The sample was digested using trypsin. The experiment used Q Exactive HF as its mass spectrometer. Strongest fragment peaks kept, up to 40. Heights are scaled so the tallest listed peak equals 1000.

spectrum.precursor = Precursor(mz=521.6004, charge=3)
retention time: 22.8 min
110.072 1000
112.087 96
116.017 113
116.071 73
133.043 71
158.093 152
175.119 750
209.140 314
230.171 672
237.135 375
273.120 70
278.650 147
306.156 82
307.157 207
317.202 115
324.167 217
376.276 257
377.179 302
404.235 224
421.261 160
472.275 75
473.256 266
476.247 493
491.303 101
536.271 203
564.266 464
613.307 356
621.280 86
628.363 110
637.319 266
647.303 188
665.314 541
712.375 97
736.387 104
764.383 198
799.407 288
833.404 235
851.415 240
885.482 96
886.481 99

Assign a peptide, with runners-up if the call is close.
1. [+229.1629]-SSC[+57.0215]TVSVHVSDR (99%)

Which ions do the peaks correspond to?
y1+ = 175.119, y3+ = 377.179, y4+ = 476.247, y5+ = 613.307, y5++ = 307.157, y6+ = 712.375, y7+ = 799.407, b1+ = 317.202, b2+ = 404.235, b3+ = 564.266, b4+ = 665.314, b5+ = 764.383, b6+ = 851.415, b10++ = 637.319, y1-NH3+ = 158.093, y2-NH3+ = 273.120, b4-H2O+ = 647.303, b6-H2O+ = 833.404, a3+ = 536.271, a5+ = 736.387, internal VH-CO = 209.140, internal VH = 237.135, internal SVH-H2O = 306.156, internal SVH = 324.167, Imm-H = 110.072, Imm-R-NH3 = 112.087, Imm-C(cam) = 133.043, whole tag = 230.171

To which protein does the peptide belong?
Titin (Ttn, A2ASS6), residues 7614 to 7625.